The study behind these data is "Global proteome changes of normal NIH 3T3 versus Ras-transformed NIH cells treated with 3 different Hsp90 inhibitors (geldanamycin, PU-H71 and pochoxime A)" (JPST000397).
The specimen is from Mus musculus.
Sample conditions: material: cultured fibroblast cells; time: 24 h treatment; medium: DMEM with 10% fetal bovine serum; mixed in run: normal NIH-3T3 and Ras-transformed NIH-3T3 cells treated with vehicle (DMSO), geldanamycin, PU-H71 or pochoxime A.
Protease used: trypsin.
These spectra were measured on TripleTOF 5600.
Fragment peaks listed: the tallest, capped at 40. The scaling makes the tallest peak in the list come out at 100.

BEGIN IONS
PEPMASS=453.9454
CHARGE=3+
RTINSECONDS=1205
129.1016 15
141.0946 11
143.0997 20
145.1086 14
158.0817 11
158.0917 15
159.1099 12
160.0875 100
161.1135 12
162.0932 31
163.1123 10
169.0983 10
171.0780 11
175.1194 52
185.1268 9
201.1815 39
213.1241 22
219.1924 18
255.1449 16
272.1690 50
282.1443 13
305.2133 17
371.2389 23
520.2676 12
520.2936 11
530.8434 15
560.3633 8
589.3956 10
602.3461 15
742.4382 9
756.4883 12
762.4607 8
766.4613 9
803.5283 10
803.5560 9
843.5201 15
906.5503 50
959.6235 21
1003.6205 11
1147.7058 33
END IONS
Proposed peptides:
* (ac)-AVSTGVK(itraq8)VPR [99%]
Modified residues: acetylation on the N-terminus and an iTRAQ 8-plex tag on K7
Elemental formula: C53[13C]7H106N17[15N]O17
Theoretical neutral mass: 1358.8189 Da
Error: -3.3 ppm
Share of listed intensity explained: 39%
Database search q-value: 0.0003
Protein match: Ubiquitin-conjugating enzyme E2 variant 2 (Ube2v2, Q9D2M8)
Organism: Mus musculus
Neutral mass: 1358.814 Da
Order not fixed by the main ion series: A1-V2, G5-V6
Peak annotations: {"y1": 175.12, "y2": 272.17, "y8": 1147.71, "y3": 371.24, "b2": 213.12, "y6": 959.62, "tag ion": 305.21, "y2-NH3": 255.14, "y1-NH3": 158.09, "y7 2+": 530.84, "b3-H2O": 282.14, "y4": 803.53, "internal GVK(itraq8)": 589.40, "a2": 185.13}